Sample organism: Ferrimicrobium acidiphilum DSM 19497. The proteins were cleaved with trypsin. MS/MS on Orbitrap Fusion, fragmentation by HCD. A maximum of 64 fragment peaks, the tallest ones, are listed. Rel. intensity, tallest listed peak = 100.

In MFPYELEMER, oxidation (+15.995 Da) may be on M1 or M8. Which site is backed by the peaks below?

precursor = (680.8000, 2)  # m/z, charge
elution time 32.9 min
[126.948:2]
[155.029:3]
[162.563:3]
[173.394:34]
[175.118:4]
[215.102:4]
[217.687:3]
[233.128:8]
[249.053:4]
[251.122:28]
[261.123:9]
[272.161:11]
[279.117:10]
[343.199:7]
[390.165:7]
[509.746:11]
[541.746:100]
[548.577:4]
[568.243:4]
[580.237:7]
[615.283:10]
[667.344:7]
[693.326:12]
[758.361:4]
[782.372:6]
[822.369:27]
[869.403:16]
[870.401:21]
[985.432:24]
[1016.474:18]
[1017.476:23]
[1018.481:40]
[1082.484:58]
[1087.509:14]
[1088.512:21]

M8 carries the modification: MFPYELEM[Oxidation]ER. The assignment to M8 agrees with y8++ at 541.746, y6 at 822.369 and y8 at 1082.484, while the assignment to M1 does not.

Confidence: 99%
Peak labels: 175.12 [y1 +R], 580.24 [y4 +EM[Oxidation]E], 693.33 [y5 +L], 822.37 [y6 +E], 985.43 [y7 +Y], 1082.48 [y8 +P], 541.75 [y8++], 615.28 [y9++ +F], 279.12 [b2 +MF], 1018.48 [y8-CH4SO], 509.75 [y8-CH4SO++], 251.12 [a2], 233.13 [internal PY-CO], 261.12 [internal PY], 390.17 [internal PYE]